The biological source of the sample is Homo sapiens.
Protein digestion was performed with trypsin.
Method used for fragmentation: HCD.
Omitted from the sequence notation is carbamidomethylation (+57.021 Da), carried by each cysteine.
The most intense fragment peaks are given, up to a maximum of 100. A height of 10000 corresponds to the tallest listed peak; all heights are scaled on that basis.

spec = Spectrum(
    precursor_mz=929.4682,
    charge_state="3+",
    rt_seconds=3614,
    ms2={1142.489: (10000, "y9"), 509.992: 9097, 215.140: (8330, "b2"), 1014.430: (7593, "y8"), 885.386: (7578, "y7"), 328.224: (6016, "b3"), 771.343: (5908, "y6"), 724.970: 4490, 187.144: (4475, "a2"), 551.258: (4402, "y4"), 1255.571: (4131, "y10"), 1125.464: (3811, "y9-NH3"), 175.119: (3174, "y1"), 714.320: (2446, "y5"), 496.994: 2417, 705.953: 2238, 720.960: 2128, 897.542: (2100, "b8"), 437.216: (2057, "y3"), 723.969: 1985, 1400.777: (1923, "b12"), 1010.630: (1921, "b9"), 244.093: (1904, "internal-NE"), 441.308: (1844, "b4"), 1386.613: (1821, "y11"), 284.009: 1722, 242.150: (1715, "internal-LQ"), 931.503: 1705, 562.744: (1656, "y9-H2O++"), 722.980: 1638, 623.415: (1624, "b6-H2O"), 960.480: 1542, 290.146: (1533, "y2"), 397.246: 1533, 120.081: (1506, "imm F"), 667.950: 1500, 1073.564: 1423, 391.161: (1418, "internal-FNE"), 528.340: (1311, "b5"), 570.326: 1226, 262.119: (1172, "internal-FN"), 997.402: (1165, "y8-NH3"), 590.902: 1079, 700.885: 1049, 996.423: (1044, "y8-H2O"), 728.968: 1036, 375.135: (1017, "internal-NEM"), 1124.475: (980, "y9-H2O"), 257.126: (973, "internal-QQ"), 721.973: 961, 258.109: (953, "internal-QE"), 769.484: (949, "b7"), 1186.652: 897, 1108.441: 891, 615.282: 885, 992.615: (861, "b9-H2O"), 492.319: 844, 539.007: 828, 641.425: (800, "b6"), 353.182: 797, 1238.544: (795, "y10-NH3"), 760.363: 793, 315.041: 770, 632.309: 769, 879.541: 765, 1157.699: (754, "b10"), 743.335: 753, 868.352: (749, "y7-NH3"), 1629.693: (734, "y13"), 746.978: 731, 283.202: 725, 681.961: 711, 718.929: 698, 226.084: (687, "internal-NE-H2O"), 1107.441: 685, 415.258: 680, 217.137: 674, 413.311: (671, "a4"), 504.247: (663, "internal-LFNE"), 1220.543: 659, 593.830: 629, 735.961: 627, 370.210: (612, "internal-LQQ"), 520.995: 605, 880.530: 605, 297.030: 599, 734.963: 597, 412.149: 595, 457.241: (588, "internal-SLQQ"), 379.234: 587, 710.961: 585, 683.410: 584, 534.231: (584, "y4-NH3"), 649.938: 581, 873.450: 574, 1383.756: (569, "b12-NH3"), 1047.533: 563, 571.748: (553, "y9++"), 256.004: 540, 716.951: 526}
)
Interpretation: TLILSLQQLFNEMIQENGYNFDR
Confidence: confident, 99%
Elemental formula: C124H192N32O39S | Precursor error: +3.0 ppm | Matched intensity: 64% | Backbone bonds with an ion: 20 of 22 | Source protein: Cohesin subunit SA-2 (STAG2, Q8N3U4) | Residues: 918-940 | Taxon: Homo sapiens | Order not fixed by the main ion series: T1-L2, N11-E12